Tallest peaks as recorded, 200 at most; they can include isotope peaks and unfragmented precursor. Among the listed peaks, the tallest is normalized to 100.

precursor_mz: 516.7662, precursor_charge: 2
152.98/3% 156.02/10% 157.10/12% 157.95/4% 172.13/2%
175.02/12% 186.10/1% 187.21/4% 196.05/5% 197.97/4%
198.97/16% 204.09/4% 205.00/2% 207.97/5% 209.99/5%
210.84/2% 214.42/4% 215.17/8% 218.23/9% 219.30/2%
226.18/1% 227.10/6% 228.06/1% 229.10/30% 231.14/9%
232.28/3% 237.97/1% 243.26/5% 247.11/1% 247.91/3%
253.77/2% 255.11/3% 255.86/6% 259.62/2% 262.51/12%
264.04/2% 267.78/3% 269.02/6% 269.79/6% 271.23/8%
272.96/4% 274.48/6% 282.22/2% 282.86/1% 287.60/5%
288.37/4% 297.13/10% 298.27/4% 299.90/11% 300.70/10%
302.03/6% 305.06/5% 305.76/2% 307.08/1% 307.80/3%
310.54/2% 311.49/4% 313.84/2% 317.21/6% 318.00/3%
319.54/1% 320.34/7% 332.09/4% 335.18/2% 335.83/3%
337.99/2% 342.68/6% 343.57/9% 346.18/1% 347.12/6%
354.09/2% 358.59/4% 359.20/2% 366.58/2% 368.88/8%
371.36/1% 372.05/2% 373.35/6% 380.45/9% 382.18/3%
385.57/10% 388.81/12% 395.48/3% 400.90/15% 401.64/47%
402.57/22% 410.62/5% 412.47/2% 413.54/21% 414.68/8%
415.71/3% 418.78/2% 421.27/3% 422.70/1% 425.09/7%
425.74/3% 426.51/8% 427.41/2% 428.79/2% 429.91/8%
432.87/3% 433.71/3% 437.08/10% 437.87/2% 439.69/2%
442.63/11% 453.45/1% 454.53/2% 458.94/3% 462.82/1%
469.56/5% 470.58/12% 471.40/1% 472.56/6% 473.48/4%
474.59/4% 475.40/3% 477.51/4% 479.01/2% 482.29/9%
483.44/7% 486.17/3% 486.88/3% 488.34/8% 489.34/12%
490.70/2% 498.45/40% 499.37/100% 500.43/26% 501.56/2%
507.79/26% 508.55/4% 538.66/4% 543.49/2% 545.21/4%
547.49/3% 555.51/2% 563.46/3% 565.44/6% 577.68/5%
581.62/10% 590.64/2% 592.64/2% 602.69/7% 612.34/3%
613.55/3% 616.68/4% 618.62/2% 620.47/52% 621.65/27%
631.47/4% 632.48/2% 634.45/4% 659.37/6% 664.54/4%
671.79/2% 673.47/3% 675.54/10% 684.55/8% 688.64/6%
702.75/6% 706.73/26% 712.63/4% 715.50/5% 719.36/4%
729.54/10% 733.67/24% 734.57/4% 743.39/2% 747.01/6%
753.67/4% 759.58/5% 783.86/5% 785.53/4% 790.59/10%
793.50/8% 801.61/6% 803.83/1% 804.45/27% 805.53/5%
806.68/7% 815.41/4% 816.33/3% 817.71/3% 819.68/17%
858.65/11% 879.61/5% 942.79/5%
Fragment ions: 620.47 [y6] | 229.10 [b2] | 804.45 [y8] | 621.65 [y6 isotope] | 507.79 [precursor-H2O^2+] | 733.67 [y7] | 413.54 [b4] | 470.58 [b5] | 218.23 [y2] | 414.68 [b4 isotope] | 805.53 [y8 isotope] | 734.57 [y7 isotope] | 563.46 [y5] | 395.48 [b4-H2O] | 471.40 [b5 isotope]
Matches: {"IDALGTDEAK": "95%"}
Modified residues: none
Formula: C43H73N11O18
Monoisotopic mass: 1031.5135 Da
Precursor error: +4.2 ppm
Explained intensity: 19%
Bonds covered: 5 of 9
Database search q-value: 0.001
Source protein: Transaldolase (tal2, A0ABM5R7T3)
Protein positions: 215-224
Organism: Streptomyces lividans
Measured neutral mass: 1031.518 Da

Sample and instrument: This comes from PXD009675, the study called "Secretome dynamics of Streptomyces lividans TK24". organism=Streptomyces lividans TK24. The sample: strain: TK24; material: culture supernatant (secretome); medium: minimal medium; time: late-log exponential phase; method: in-solution digestion. The digestion used trypsin. Fragmentation by CID. Fragment masses are of low resolution, good to about 0.5 m/z.